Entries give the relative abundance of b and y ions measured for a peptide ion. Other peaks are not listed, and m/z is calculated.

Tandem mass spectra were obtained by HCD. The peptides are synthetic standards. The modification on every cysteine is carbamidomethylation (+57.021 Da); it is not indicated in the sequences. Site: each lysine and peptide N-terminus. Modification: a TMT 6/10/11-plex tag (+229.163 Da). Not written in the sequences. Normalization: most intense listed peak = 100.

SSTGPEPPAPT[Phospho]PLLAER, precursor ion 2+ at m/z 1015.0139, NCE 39
175.119:41.0 <y1>
304.162:5.0 <y2>
317.202:29.0 <b1>
375.199:16.0 <y3>
404.234:25.0 <b2>
488.283:13.0 <y4>
505.282:29.0 <b3>
562.303:38.0 <b4>
601.367:5.0 <y5>
659.356:6.0 <b5>
698.420:100.0 <y6>
788.399:84.0 <b6>
885.452:19.0 <b7>
982.504:11.0 <b8>
1053.541:23.0 <b9>

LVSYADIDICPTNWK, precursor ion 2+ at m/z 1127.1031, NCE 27
343.254:49.0 <b1>
376.276:43.0 <y1>
442.323:64.0 <b2>
529.355:28.0 <b3>
562.355:32.0 <y2>
676.398:14.0 <y3>
692.418:30.0 <b4>
763.455:37.0 <b5>
874.498:73.0 <y5>
878.482:100.0 <b6>
991.566:40.0 <b7>
1034.529:56.0 <y6>
1106.593:72.0 <b8>
1147.613:48.0 <y7>
1219.677:34.0 <b9>
1262.640:30.0 <y8>
1375.724:32.0 <y9>
1379.708:25.0 <b10>
1490.751:15.0 <y10>
1561.788:7.0 <y11>
1811.884:9.0 <y13>

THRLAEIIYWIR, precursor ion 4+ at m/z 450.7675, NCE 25
175.119:5.0 <y1>
288.203:9.0 <y2>
313.185:2.0 <b6^3+>
319.176:7.0 <y4^2+>
469.274:59.0 <b6^2+>
474.282:34.0 <y3>
525.817:100.0 <b7^2+>
582.359:49.0 <b8^2+>
637.346:57.0 <y4>
663.890:6.0 <b9^2+>
750.430:3.0 <y5>
937.542:2.0 <b6>
1050.626:2.0 <b7>

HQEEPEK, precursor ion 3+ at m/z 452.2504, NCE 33
248.147:35.0 <b2^2+>
301.689:57.0 <y3^2+>
312.669:65.0 <b3^2+>
367.229:46.0 <b1>
376.276:37.0 <y1>
377.190:41.0 <b4^2+>
425.716:3.0 <b5^2+>
495.288:15.0 <b2>
505.318:32.0 <y2>
602.371:100.0 <y3>
624.330:21.0 <b3>
731.414:9.0 <y4>
753.373:21.0 <b4>
860.456:3.0 <y5>

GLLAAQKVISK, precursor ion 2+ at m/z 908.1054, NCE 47
287.192:79.0 <b1>
376.276:21.0 <y1>
400.276:100.0 <b2>
463.308:22.0 <y2>
513.360:70.0 <b3>
570.879:6.0 <b7^2+>
576.392:16.0 <y3>
584.397:68.0 <b4>
655.434:35.0 <b5>
675.460:11.0 <y4>
783.493:31.0 <b6>
1032.718:5.0 <y5>
1140.750:10.0 <b7>

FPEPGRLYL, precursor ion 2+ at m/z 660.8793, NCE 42
132.102:3.0 <y1>
295.165:22.0 <y2>
359.716:2.0 <y6^2+>
377.239:100.0 <b1>
408.249:5.0 <y3>
457.258:22.0 <b6^2+>
474.291:5.0 <b2>
513.800:2.0 <b7^2+>
564.350:3.0 <y4>
595.332:1.0 <b8^2+>
603.334:62.0 <b3>
621.372:2.0 <y5>
718.425:69.0 <y6>
757.408:6.0 <b5>
847.467:3.0 <y7>
944.520:41.0 <y8>

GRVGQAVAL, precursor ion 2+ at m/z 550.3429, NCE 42
132.102:35.0 <y1>
203.139:37.0 <y2>
287.192:2.0 <b1>
300.195:26.0 <b4^2+>
302.207:1.0 <y3>
364.224:50.0 <b5^2+>
399.743:100.0 <b6^2+>
443.293:4.0 <b2>
449.277:59.0 <b7^2+>
484.796:18.0 <b8^2+>
599.383:11.0 <b4>
727.441:10.0 <b5>
798.478:19.0 <b6>
897.547:5.0 <b7>
968.584:1.0 <b8>

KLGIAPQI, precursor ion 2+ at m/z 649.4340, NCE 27
260.160:4.0 <y2>
357.213:100.0 <y3>
428.250:16.0 <y4>
435.812:17.0 <b4^2+>
471.331:69.0 <b5^2+>
519.857:12.0 <b6^2+>
583.887:100.0 <b7^2+>
587.428:8.0 <b1>
700.512:3.0 <b2>
711.440:2.0 <y7>
757.534:3.0 <b3>
870.618:21.0 <b4>
941.655:71.0 <b5>

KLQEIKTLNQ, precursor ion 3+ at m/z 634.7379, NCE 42
147.076:29.0 <y1>
261.119:22.0 <y2>
294.218:48.0 <b1^2+>
350.760:24.0 <b2^2+>
414.789:48.0 <b3^2+>
479.310:100.0 <b4^2+>
535.852:27.0 <b5^2+>
587.428:32.0 <b1>
700.512:15.0 <b2>
714.481:14.0 <b6^2+>
765.005:7.0 <b7^2+>
828.571:15.0 <b3>
832.509:17.0 <y5>
945.593:9.0 <y6>
957.613:34.0 <b4>
1070.697:13.0 <b5>
1074.636:7.0 <y7>
1202.694:4.0 <y8>
1315.778:4.0 <y9>

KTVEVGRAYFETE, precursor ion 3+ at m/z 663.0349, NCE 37
148.060:93.8 <y1>
249.108:96.9 <y2>
294.218:45.3 <b1^2+>
344.742:70.3 <b2^2+>
394.276:45.3 <b3^2+>
458.797:100.0 <b4^2+>
508.331:48.4 <b5^2+>
525.219:4.7 <y4>
536.842:28.1 <b6^2+>
587.428:15.6 <b1>
614.893:9.4 <b7^2+>
650.411:4.7 <b8^2+>
688.476:6.2 <b2>
731.943:14.1 <b9^2+>
805.477:9.4 <b10^2+>
869.998:17.2 <b11^2+>
972.442:15.6 <y8>
1071.510:28.1 <y9>
1200.553:20.3 <y10>
1299.622:7.8 <y11>
1400.669:14.1 <y12>

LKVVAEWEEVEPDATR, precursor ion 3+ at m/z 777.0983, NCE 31
175.119:19.0 <y1>
276.167:3.0 <y2>
280.145:3.0 <y5^2+>
343.254:9.0 <b1>
347.204:61.0 <y3>
350.760:11.0 <b2^2+>
400.294:24.0 <b3^2+>
449.828:56.0 <b4^2+>
462.231:2.0 <y4>
485.347:38.0 <b5^2+>
549.868:100.0 <b6^2+>
559.283:76.0 <y5>
616.283:3.0 <y10^2+>
642.908:44.0 <b7^2+>
688.326:33.0 <y6>
700.512:3.0 <b2>
707.429:77.0 <b8^2+>
771.950:94.0 <b9^2+>
787.394:31.0 <y7>
799.581:4.0 <b3>
821.484:51.0 <b10^2+>
886.006:78.0 <b11^2+>
898.649:7.0 <b4>
916.437:43.0 <y8>
934.532:2.0 <b12^2+>
969.686:7.0 <b5>
992.046:26.0 <b13^2+>
994.020:11.0 <y15^2+>
1045.480:39.0 <y9>
1078.088:8.0 <b15^2+>
1098.729:18.0 <b6>
1231.559:29.0 <y10>
1284.808:3.0 <b7>
1360.602:11.0 <y11>
1413.851:2.0 <b8>
1431.639:19.0 <y12>
1530.707:5.0 <y13>
1542.893:3.0 <b9>
1629.776:2.0 <y14>
1771.004:1.0 <b11>

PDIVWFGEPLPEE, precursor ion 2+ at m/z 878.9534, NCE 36
148.060:1.0 <y1>
277.103:9.0 <y2>
374.156:100.0 <y3>
442.250:29.0 <b2>
487.240:2.0 <y4>
555.334:25.0 <b3>
584.293:4.0 <y5>
654.402:46.0 <b4>
840.482:25.0 <b5>
987.550:12.0 <b6>
1044.572:9.0 <b7>
1173.614:22.0 <b8>
1270.667:5.0 <b9>
1383.751:4.0 <b10>

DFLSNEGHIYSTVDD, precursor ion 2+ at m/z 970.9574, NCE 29
249.072:2.0 <y2>
345.197:5.0 <b1>
348.140:2.0 <y3>
449.188:2.0 <y4>
492.266:3.0 <b2>
536.220:2.0 <y5>
565.277:100.0 <b8^2+>
605.350:5.0 <b3>
621.819:57.0 <b9^2+>
692.382:3.0 <b4>
699.283:6.0 <y6>
703.351:49.0 <b10^2+>
746.867:18.0 <b11^2+>
797.391:7.0 <b12^2+>
806.425:3.0 <b5>
812.367:2.0 <y7>
846.925:5.0 <b13^2+>
904.439:21.0 <b14^2+>
935.467:9.0 <b6>
949.426:2.0 <y8>
992.489:18.0 <b7>
1006.448:1.0 <y9>
1129.548:16.0 <b8>
1242.632:9.0 <b9>
1405.695:2.0 <b10>